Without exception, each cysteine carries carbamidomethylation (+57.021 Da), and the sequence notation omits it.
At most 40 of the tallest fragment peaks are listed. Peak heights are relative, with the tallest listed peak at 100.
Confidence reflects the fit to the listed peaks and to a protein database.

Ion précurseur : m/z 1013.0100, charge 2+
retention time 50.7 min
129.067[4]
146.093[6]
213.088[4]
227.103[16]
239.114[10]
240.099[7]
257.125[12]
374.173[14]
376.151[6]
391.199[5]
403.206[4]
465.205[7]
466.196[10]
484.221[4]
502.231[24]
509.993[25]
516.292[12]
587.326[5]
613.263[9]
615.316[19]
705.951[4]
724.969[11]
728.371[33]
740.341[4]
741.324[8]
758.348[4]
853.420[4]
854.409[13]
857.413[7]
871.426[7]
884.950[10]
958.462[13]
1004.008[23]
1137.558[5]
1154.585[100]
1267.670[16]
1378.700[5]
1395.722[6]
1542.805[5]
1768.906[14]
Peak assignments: y3 +NNR 403.206, y4 +I 516.292, y6 +PD 728.371, y7 +E 857.413, y8 +T 958.462, y10 +PV 1154.585, y11 +L 1267.670, y12 +Q 1395.722, y13 +F 1542.805, y15 +PE 1768.906, y15²⁺ 884.950, b2 +QQ 257.125, b6 758.348, b7 +L 871.426, y10-NH3 1137.558, y12-NH3 1378.700, b2-H2O 239.114, b2-NH3 240.099, b4-NH3 466.196, b5-NH3 613.263, b6-H2O 740.341, b6-NH3 741.324, b7-H2O 853.420, b7-NH3 854.409, precursor-H2O²⁺ 1004.008, internal PD 213.088, internal PE 227.103, internal PEF 374.173, internal QPEF 502.231, internal PEFQL 615.316
Candidate sequences:
* QQPEFQLPVTEPDINNR, 0.99
Modified residues: none | Theoretical neutral mass: 2023.9963 Da | Intensity explained: 84% | Cleavages seen: 10 of 16 | Protein: Protein Smaug homolog 1 (SAMD4A, Q9UPU9) | Measured neutral mass: 2024.005 Da | Stretches of unproven order: P3-E4, P8-V9, P12-D13, N15-R17

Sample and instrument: Sample origin: Homo sapiens. Tandem mass spectra were obtained by HCD.